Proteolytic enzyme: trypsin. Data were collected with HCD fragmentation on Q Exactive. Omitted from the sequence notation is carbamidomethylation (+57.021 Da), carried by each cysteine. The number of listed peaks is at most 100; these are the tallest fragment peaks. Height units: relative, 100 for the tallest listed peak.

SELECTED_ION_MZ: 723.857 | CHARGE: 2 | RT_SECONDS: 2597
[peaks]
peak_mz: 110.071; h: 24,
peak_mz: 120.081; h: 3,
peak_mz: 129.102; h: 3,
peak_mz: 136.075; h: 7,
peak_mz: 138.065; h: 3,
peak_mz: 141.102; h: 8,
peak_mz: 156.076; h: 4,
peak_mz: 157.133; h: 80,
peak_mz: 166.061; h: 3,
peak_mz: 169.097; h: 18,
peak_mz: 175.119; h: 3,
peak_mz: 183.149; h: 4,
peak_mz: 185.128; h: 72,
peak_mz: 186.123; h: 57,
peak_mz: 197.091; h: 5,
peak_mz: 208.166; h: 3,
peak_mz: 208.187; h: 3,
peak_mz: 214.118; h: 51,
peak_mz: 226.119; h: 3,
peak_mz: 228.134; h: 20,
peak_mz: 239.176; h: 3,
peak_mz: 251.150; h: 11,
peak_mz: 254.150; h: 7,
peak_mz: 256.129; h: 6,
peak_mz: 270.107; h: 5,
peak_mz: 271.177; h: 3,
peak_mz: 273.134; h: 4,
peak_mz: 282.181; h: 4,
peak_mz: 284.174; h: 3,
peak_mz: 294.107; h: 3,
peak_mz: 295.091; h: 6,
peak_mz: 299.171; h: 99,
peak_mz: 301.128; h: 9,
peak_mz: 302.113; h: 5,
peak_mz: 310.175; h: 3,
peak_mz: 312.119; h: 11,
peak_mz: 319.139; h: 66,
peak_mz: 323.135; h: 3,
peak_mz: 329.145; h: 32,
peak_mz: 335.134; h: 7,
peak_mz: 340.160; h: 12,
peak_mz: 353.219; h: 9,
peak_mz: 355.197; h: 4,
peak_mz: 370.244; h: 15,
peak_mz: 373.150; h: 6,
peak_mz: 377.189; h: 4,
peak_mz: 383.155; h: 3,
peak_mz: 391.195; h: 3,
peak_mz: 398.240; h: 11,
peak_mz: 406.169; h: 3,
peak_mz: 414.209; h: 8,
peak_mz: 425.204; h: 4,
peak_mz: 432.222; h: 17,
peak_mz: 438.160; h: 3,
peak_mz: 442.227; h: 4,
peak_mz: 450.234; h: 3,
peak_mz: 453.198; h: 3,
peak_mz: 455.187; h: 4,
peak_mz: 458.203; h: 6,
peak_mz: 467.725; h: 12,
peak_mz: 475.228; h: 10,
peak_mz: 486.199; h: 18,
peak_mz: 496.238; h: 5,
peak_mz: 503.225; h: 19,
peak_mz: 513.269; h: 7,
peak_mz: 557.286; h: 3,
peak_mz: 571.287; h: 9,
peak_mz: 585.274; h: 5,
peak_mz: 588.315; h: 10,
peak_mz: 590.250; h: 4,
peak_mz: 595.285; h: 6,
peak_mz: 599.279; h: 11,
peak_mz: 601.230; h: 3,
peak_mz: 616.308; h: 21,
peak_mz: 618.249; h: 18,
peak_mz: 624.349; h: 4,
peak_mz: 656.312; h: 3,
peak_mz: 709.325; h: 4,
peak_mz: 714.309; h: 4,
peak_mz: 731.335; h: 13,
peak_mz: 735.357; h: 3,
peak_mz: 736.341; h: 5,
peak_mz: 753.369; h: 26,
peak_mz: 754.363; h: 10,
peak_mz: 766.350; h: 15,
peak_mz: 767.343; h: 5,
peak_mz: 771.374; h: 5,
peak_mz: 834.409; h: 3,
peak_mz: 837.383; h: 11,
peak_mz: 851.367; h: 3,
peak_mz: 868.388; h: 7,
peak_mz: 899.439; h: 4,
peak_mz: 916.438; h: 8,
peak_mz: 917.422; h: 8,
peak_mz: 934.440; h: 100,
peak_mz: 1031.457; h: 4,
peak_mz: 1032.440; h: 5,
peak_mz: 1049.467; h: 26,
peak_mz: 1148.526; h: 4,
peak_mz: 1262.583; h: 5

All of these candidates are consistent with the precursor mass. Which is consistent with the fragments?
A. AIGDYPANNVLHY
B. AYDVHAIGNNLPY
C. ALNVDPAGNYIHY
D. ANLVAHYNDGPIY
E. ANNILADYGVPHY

C fits best.

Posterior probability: 99%
Fragment matches: 110.07 [imm. H], 136.08 [imm. Y], 141.10 [internal PA-CO], 157.13 [a2], 169.10 [internal PA], 185.13 [b2], 186.12 [internal NV-CO], 214.12 [internal NV], 226.12 [internal PAG], 228.13 [internal LN], 251.15 [internal IH], 271.18 [a3], 299.17 [b3], 301.13 [y2-H2O], 319.14 [y2], 329.15 [internal NVD], 335.13 [internal GNY], 340.16 [internal PAGN], 370.24 [a4], 391.20 [internal NYI], 398.24 [b4], 406.17 [internal AGNY], 414.21 [y3-H2O], 432.22 [y3], 442.23 [internal LNVD], 467.73 [y8 2+], 496.24 [b5-NH3], 503.23 [internal PAGNY], 513.27 [b5], 595.29 [y4], 616.31 [internal PAGNYI], 709.33 [y5], 766.35 [y6], 834.41 [b9-H2O], 837.38 [y7], 917.42 [y8-NH3], 934.44 [y8], 1031.46 [y9-H2O], 1032.44 [y9-NH3], 1049.47 [y9], 1148.53 [y10], 1262.58 [y11]